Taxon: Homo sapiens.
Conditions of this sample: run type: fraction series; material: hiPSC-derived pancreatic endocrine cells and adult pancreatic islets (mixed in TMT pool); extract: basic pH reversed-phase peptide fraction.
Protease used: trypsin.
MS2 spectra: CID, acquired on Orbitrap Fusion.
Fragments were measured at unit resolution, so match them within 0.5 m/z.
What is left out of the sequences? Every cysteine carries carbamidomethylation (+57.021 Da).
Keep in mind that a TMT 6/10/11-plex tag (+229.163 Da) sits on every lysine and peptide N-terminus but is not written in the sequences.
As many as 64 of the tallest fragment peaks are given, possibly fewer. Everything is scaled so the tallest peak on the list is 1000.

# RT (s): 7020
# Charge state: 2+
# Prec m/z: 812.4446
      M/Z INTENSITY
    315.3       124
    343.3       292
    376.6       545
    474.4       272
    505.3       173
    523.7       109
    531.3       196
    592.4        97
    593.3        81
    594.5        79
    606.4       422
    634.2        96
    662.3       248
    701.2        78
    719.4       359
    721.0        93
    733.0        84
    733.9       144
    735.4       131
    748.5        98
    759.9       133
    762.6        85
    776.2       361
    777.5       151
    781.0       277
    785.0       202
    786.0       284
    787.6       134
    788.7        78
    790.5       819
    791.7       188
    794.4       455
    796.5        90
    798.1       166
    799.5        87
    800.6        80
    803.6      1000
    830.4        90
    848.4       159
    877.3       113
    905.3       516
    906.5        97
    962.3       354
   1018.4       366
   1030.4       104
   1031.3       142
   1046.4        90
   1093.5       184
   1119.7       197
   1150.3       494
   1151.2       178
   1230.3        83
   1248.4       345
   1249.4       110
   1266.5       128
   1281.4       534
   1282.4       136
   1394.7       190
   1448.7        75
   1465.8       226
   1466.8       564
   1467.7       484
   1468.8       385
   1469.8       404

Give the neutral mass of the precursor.
1622.875 Da, found by subtracting 1.00728 from the m/z and multiplying the difference by 2.

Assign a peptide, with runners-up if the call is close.
LMGMNEITEK (firm)

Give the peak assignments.
* 505.3 = y2
* 606.4 = y3
* 719.4 = y4
* 848.4 = y5
* 962.3 = y6
* 1093.5 = y7
* 1150.3 = y8
* 1281.4 = y9
* 343.3 = b1
* 474.4 = b2
* 531.3 = b3
* 662.3 = b4
* 776.2 = b5
* 905.3 = b6
* 1018.4 = b7
* 1119.7 = b8
* 1248.4 = b9
* 701.2 = y4-H2O
* 830.4 = y5-H2O
* 315.3 = a1
* 634.2 = a4
* 803.6 = p-H2O²⁺
* 1151.2 = y8 isotope
* 1249.4 = b9 isotope
* 1282.4 = y9 isotope

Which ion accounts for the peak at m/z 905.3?
The ion observed at m/z 905.3 is b6. It represents the first 6 residues (LMGMNE), charge 1+.

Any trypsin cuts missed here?
Count: 0.